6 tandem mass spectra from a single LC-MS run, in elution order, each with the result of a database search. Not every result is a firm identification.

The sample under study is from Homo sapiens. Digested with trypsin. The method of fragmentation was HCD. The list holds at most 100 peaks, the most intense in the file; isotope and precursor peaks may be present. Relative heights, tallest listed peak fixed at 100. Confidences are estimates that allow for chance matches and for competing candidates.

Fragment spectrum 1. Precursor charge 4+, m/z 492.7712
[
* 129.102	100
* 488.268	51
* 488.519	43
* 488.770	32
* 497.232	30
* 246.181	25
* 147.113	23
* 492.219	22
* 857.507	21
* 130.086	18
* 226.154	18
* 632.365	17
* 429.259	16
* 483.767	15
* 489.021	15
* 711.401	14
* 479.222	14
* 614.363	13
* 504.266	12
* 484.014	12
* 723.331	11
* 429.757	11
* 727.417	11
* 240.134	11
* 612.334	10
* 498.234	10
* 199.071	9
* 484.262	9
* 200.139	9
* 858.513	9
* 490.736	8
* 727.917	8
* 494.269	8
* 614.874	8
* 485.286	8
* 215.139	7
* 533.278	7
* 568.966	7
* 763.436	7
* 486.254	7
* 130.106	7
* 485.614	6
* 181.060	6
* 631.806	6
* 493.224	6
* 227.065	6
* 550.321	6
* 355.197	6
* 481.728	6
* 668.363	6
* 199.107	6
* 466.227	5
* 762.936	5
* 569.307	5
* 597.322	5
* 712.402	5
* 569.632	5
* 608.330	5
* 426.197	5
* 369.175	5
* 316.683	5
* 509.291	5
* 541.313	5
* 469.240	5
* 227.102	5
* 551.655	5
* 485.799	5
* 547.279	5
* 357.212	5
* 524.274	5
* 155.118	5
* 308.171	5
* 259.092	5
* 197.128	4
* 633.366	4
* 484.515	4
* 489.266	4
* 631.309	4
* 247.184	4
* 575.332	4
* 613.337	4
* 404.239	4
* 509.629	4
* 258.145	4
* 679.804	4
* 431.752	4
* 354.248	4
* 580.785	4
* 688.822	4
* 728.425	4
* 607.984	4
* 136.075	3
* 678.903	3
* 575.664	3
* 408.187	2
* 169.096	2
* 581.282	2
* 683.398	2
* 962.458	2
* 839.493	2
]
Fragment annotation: y1 +K (147.113) | y2 +V (246.181) | y4 +EE (504.266) | y5 +K (632.365) | y5++ (316.683) | y7 +PK (857.507) | y7++ (429.259) | y8++ +I (485.799) | y9++ +E (550.321) | y10++ +K (614.363) | y12++ +PE (727.417) | y12+++ (485.286) | y13++ +A (762.936) | y14+++ +K (551.655) | y15+++ +A (575.332) | y15++++ (431.752) | b16+++ (607.984) | y1-H2O (129.102) | y1-NH3 (130.086) | y3-H2O (357.212) | y4-H2O (486.254) | y5-NH3++ (308.171) | y7-H2O (839.493) | y9-H2O++ (541.313) | b2-H2O (227.065) | b4-H2O (426.197) | b5-H2O (497.232) | b7-H2O (723.331) | b9-H2O++ (490.736) | b10-H2O++ (547.279) | precursor-H2O++++ (488.268) | precursor-NH3++++ (488.519) | int. AP (169.096) | int. PE-CO (199.107) | int. AK (200.139) | int. PK (226.154) | int. PE (227.102) | int. EK-H2O (240.134) | int. EK (258.145) | int. EE (259.092) | int. PKK (354.248) | int. PEK (355.197) | int. PEKEI (597.322) | int. PKKEE (612.334) | int. PKKEEV (711.401) | y1-H2O 13C (130.106) | y2 13C (247.184) | y7++ 13C (429.757) | precursor-NH3++++ 13C (488.770) | precursor-NH3++++ 13C2 (489.021) | b5-H2O 13C (498.234) | y15+++ 13C (575.664) | int. PKKEE 13C (613.337) | y5 13C (633.366) | int. PKKEEV 13C (712.402) | y12++ 13C (727.917) | y12++ 13C2 (728.425) | y13++ 13C (763.436) | y7 13C (858.513)
Matches: {"EDAKAPEKEIPKKEEVK": "99%"}
Backbone bonds with an ion: 12 of 16

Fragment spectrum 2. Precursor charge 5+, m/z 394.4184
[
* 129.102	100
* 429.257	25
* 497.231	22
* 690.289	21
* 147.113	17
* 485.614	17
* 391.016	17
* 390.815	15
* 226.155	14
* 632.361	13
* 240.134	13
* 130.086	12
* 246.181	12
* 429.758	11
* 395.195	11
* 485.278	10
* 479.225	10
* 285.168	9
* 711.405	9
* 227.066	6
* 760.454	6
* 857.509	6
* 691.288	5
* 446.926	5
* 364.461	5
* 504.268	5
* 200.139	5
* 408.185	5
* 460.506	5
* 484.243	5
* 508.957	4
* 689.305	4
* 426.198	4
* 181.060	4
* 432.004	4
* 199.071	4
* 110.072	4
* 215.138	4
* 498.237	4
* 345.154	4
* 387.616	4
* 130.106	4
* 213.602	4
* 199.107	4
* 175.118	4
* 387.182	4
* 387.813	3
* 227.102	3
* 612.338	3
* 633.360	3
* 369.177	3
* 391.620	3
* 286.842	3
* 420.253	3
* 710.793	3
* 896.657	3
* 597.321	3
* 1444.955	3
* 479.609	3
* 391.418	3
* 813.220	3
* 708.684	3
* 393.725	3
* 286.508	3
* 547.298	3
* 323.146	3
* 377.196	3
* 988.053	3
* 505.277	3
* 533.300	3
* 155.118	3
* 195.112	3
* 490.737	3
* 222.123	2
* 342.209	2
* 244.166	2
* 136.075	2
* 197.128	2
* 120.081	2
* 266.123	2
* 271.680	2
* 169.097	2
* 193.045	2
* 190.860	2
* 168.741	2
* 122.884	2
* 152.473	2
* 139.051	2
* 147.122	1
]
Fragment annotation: y1 +K (147.113) | y2 +V (246.181) | y4 +EE (504.268) | y5 +K (632.361) | y6 +K (760.454) | y7 +P (857.509) | y7++ (429.257) | y7+++ (286.508) | y12+++ (485.278) | y13+++ +A (508.957) | y1-H2O (129.102) | y1-NH3 (130.086) | y7-H2O++ (420.253) | b2-H2O (227.066) | b4-H2O (426.198) | b4-H2O++ (213.602) | b5-H2O (497.231) | b9-H2O++ (490.737) | precursor-H2O^5 (390.815) | precursor-NH3^5 (391.016) | int. PEKE (484.243) | int. PEKEI (597.321) | int. PKKEE (612.338) | int. PKKEEV (711.405) | y1-H2O 13C (130.106) | y7++ 13C (429.758) | y12+++ 13C (485.614) | b5-H2O 13C (498.237) | y5 13C (633.360)
Matches: {"EDAKAPEKEIPKKEEVK": "99%"}
Backbone bonds with an ion: 8 of 16

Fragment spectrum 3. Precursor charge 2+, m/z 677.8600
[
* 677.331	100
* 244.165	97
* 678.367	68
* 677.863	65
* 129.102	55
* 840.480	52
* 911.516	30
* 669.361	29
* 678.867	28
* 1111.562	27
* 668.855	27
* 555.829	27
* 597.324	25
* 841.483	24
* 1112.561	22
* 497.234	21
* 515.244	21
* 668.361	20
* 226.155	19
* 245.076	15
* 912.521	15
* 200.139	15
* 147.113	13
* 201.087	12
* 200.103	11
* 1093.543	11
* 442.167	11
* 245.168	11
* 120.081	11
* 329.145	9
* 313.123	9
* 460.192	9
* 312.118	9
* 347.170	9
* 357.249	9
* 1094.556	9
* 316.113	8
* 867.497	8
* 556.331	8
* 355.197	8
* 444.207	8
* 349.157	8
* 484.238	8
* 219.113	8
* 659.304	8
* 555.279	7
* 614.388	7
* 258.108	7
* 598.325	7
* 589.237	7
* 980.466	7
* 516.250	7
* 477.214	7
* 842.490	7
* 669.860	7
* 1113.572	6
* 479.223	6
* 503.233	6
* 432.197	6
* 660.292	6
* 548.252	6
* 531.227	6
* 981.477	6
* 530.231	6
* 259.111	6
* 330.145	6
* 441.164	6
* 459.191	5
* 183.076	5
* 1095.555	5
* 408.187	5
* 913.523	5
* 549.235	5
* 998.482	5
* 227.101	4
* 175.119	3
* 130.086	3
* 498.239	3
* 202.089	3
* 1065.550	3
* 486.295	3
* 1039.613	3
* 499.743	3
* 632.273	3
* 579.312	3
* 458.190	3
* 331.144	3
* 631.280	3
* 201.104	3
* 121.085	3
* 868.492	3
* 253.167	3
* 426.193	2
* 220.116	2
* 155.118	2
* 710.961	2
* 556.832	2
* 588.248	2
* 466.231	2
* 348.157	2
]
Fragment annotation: y1 +K (147.113) | y2 +P (244.165) | y3 +I (357.249) | y4 +E (486.295) | y5 +K (614.388) | y7 +PE (840.480) | y8 +A (911.516) | y9 +K (1039.613) | y10++ +A (555.829) | b2 +ED (245.076) | b3 +A (316.113) | b4 +K (444.207) | b5 +A (515.244) | b9 (998.482) | b9++ (499.743) | b10 +I (1111.562) | y1-H2O (129.102) | y1-NH3 (130.086) | y2-H2O (226.155) | b4-H2O (426.193) | b5-H2O (497.234) | b9-H2O (980.466) | b10-H2O (1093.543) | precursor-H2O++ (668.855) | precursor++ (677.863) | int. AK (200.139) | int. PE (227.101) | int. PEK (355.197) | int. PEKE (484.238) | int. PEKEI (597.324) | y2 13C (245.168) | b5-H2O 13C (498.239) | b5 13C (516.250) | y10++ 13C (556.331) | y10++ 13C2 (556.832) | int. PEKEI 13C (598.325) | precursor-H2O++ 13C (669.361) | precursor-H2O++ 13C2 (669.860) | precursor++ 13C (678.367) | precursor++ 13C2 (678.867) | y7 13C (841.483) | y7 13C2 (842.490) | y8 13C (912.521) | y8 13C2 (913.523) | b9-H2O 13C (981.477) | b10 13C (1112.561) | b10 13C2 (1113.572)
Matches: {"EDAKAPEKEIPK": "90%"}
Backbone bonds with an ion: 9 of 11

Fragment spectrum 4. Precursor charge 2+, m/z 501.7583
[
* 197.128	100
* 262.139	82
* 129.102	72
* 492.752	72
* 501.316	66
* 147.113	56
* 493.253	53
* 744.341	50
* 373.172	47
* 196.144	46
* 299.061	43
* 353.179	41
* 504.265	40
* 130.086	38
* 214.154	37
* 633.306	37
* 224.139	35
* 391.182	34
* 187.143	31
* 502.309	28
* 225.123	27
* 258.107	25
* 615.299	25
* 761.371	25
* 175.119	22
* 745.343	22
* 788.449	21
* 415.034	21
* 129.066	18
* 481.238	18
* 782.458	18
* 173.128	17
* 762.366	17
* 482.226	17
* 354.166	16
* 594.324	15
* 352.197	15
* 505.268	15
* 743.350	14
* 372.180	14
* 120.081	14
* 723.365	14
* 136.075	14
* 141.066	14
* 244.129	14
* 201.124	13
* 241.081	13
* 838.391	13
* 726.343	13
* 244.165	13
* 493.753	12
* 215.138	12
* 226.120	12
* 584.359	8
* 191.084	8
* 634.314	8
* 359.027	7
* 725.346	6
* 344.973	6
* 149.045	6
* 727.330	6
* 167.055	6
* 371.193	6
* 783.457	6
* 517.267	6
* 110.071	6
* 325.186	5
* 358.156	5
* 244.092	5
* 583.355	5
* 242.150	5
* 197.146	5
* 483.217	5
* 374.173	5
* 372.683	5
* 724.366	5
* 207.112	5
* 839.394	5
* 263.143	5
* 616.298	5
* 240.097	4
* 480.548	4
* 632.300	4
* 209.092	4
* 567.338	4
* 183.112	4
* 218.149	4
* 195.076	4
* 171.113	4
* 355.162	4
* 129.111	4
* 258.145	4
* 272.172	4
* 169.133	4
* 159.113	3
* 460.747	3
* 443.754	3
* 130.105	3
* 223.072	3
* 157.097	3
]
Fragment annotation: y1 +K (147.113) | y2 +D (262.139) | y3 +E (391.182) | y4 +L (504.265) | y5 +E (633.306) | y6 +Q (761.371) | b2 +QL (242.150) | y1-H2O (129.102) | y1-NH3 (130.086) | y2-H2O (244.129) | y3-H2O (373.172) | y5-H2O (615.299) | y6-H2O (743.350) | y6-NH3 (744.341) | y6-H2O++ (372.180) | b2-H2O (224.139) | b2-NH3 (225.123) | b3-H2O (352.197) | b3-NH3 (353.179) | b4-H2O (481.238) | b4-NH3 (482.226) | b5-H2O (594.324) | b6-H2O (723.365) | b7-H2O (838.391) | a2 (214.154) | precursor-H2O++ (492.752) | int. QE-H2O (240.097) | int. QE (258.107) | int. LQE (371.193) | y1-H2O 13C (130.105) | y2 13C (263.143) | y6-H2O++ 13C (372.683) | y3-H2O 13C (374.173) | precursor-H2O++ 13C (493.253) | precursor-H2O++ 13C2 (493.753) | y4 13C (505.268) | y5-H2O 13C (616.298) | y5 13C (634.314) | b6-H2O 13C (724.366) | y6-NH3 13C (745.343) | b7-H2O 13C (839.394)
Matches: {"QLQELEDK": "90%"}
Backbone bonds with an ion: 6 of 7

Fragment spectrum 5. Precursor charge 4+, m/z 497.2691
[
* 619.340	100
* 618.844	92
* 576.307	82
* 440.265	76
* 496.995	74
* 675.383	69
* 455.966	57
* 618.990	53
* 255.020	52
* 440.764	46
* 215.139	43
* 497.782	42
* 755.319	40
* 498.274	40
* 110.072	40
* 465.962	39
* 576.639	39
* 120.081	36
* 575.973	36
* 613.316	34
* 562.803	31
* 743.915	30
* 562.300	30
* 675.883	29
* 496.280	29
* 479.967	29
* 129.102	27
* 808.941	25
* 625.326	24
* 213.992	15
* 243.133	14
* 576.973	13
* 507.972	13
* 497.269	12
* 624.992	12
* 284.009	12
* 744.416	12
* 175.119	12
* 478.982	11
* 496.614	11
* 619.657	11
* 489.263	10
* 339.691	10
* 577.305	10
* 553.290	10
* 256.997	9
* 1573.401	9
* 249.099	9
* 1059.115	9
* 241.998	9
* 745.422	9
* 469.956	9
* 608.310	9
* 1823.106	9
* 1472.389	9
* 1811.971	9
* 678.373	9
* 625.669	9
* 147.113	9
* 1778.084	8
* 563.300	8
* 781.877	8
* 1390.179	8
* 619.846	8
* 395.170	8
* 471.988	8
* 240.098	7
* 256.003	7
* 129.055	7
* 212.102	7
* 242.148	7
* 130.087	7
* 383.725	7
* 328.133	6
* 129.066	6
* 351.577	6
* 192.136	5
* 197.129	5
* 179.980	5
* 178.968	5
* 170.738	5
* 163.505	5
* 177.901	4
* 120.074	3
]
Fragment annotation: y1 +R (175.119) | y6++ (383.725) | y7++ +I (440.265) | y9++ +ED (562.300) | y10++ +L (618.844) | y11++ +L (675.383) | y12++ +H (743.915) | y15+++ +EQE (624.992) | b2 +LE (243.133) | y5-NH3 (678.373) | y5-NH3++ (339.691) | y8-NH3++ (489.263) | y9-H2O++ (553.290) | a2 (215.139) | precursor++++ (497.269) | immonium H (110.072) | y7++ 13C (440.764) | y9++ 13C (562.803) | y9++ 13C2 (563.300) | y10++ 13C (619.340) | y10++ 13C2 (619.846) | y15+++ 13C (625.326) | y11++ 13C (675.883) | y12++ 13C (744.416)
Matches: {"LEQEHLLEDIAHVRQR": "99%"}
Backbone bonds with an ion: 9 of 15

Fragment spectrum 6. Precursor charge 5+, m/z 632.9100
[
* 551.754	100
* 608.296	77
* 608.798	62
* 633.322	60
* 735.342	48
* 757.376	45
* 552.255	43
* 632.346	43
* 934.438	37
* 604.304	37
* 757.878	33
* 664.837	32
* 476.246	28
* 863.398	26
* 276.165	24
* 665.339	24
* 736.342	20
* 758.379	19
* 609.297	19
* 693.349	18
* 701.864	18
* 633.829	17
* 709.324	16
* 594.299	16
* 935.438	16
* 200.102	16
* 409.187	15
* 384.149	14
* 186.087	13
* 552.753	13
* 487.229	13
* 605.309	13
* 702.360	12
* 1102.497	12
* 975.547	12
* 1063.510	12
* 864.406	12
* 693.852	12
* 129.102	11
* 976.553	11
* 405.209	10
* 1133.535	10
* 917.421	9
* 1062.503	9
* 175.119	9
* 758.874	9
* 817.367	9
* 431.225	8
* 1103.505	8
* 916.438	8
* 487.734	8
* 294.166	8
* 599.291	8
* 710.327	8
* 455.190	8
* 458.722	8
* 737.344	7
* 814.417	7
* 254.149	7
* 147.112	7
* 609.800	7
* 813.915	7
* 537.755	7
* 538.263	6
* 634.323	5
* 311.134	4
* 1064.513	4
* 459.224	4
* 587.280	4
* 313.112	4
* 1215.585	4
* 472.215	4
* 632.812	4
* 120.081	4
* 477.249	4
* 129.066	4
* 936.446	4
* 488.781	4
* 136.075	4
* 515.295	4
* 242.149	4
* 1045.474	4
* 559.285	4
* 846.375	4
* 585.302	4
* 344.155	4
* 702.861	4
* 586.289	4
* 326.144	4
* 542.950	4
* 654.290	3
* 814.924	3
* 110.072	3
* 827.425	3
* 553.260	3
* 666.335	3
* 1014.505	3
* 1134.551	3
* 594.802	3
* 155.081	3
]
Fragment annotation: y1 +R (175.119) | y2 +T (276.165) | y3 +E (405.209) | y4 +A (476.246) | y5 +Q (604.304) | y6 +M (735.342) | y7 +Q (863.398) | y8 +A (934.438) | y9 +Q (1062.503) | y10 +A (1133.535) | b2 +RH (294.166) | b3 +H (431.225) | b4 +Q (559.285) | b6 +EE (817.367) | b6++ (409.187) | b7 +V (916.438) | b7++ (458.722) | b8++ +G (487.229) | b9 +E (1102.497) | b9++ (551.754) | b10 +L (1215.585) | b10++ (608.296) | b11++ +L (664.837) | b12++ +G (693.349) | b13++ +Q (757.376) | b14++ +I (813.915) | b14+++ (542.950) | b19++ (1014.505) | y5-H2O (586.289) | y5-NH3 (587.280) | y7-NH3 (846.375) | y8-NH3 (917.421) | y9-NH3 (1045.474) | b10-H2O++ (599.291) | int. GA (129.066) | int. GQ (186.087) | int. AQ (200.102) | int. QI (242.149) | immonium H (110.072) | b7++ 13C (459.224) | y4 13C (477.249) | b8++ 13C (487.734) | b9++ 13C (552.255) | b9++ 13C2 (552.753) | y5 13C (605.309) | b10++ 13C (608.798) | b10++ 13C2 (609.297) | b10++ 13C3 (609.800) | b11++ 13C (665.339) | b12++ 13C (693.852) | y6 13C (736.342) | y6 13C2 (737.344) | b13++ 13C (757.878) | b13++ 13C2 (758.379) | b13++ 13C3 (758.874) | b14++ 13C (814.417) | b14++ 13C2 (814.924) | y7 13C (864.406) | y8 13C (935.438) | y8 13C2 (936.446) | y9 13C (1063.510) | y9 13C2 (1064.513) | b9 13C (1103.505)
Matches: {"RHHQEEVGELLGQIQ(+0.98)GSGAAQAQMQAETR": "70%", "RHHQEEVGELLGQIQGSGAAQAQMQAETR with an M+1 precursor": "25%"}